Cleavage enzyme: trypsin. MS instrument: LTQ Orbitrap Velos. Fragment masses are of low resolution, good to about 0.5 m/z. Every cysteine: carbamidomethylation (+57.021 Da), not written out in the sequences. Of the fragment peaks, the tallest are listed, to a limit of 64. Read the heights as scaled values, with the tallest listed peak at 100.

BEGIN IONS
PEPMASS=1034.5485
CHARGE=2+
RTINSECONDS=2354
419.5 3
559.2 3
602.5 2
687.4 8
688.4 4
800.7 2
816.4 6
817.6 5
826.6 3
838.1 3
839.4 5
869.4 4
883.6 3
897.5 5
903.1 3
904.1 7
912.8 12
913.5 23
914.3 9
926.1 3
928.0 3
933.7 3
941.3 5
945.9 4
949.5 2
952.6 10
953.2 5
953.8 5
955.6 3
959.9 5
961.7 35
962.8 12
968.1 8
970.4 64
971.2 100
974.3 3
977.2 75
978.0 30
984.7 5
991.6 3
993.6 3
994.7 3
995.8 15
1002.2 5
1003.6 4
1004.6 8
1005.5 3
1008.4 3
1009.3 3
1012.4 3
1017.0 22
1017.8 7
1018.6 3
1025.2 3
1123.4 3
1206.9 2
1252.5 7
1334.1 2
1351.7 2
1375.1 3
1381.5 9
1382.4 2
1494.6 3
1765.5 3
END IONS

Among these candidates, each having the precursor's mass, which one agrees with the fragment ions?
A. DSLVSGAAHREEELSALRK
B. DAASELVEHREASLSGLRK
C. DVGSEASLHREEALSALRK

A

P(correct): 0.99
Peak assignments:
mz,ion
559.2,b6+
687.4,y6+
688.4,y6+ isotope
816.4,y7+
933.7,y17++
952.6,b18-H2O++
961.7,b18++
968.1,y18-H2O++
977.2,y18++
1123.4,b11+
1252.5,b12+
1381.5,b13+
1382.4,b13+ isotope
1494.6,b14+